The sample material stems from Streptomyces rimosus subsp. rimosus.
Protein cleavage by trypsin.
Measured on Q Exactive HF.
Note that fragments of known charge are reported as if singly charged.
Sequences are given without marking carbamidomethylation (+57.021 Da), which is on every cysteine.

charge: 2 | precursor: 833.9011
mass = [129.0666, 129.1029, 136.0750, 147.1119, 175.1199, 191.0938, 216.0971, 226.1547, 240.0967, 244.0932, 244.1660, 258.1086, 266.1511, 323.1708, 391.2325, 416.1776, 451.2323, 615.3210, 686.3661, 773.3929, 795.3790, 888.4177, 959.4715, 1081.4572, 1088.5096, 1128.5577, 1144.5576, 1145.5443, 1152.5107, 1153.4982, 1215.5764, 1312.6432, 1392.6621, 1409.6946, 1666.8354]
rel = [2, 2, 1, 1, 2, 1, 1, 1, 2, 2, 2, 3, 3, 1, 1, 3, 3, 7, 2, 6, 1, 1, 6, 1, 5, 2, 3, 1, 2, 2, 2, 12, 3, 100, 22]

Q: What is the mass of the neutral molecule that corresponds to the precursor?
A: 1665.788 Da; that is (m/z − 1.00728) times 2.

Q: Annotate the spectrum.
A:
  129.0666 internal AG
  175.1199 y1
  216.0971 internal GGT
  240.0967 b2-18
  258.1086 b2
  266.1511 internal PPA
  323.1708 internal QPP
  451.2323 internal PPAGQ
  615.3210 y7
  686.3661 y8
  773.3929 y9
  959.4715 y10
  1144.5576 y12
  1215.5764 y13
  1312.6432 y14
  1392.6621 y15-17
  1409.6946 y15

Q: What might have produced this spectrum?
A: EQPPAGQWSAPAGGTGR, 99%

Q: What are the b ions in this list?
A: b2.

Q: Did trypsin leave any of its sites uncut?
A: None.

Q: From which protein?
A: DUF7847 domain-containing protein (SRIMR7_25175, A0ABY3Z552), residues 72 to 88.